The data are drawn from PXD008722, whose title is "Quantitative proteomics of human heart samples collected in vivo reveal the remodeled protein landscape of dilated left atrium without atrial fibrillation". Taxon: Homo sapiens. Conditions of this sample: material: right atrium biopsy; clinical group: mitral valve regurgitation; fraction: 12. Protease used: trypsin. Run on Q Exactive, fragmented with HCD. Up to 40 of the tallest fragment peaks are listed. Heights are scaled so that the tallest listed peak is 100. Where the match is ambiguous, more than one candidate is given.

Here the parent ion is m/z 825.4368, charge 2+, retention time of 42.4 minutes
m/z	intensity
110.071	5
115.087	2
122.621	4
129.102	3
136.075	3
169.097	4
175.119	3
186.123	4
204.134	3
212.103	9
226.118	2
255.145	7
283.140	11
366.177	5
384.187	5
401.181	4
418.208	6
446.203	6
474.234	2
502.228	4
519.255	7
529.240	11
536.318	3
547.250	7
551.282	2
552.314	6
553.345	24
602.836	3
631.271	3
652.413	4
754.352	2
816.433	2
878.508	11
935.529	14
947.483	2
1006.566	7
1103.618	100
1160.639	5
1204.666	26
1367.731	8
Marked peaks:
  1103.618 y11
  1204.666 y12
  553.345 y5
  935.529 y9
  878.508 y8
  529.240 b6-H2O
  283.140 b4
  212.103 b3
  1367.731 y13
  547.250 b6
  519.255 a6
  1006.566 y10
  255.145 a4
  552.314 y11++
  418.208 a5
  446.203 b5
  652.413 y6
  169.097 int(PA)
  602.836 y12++
  136.075 Y immonium
  536.318 y5-NH3
  175.119 y1
  226.118 int(GPA)
  551.282 int(PAGPQ(deam)V)
  754.352 b9-H2O
  816.433 precursor-H2O++
Possible identities: {"GGPAYTPAGPQ(deam)VPPLAR": "98%"}
Molecular formula: C75H116N20O22; Error: +1.1 ppm; Matched intensity: 85%; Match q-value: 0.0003; From protein: LIM domain-binding protein 3 (LDB3, O75112); Residues: 517-533; Organism: Homo sapiens; Neutral mass: 1648.859 Da; Order not fixed by the main ion series: G1-P3, P10-Q11, P13-A16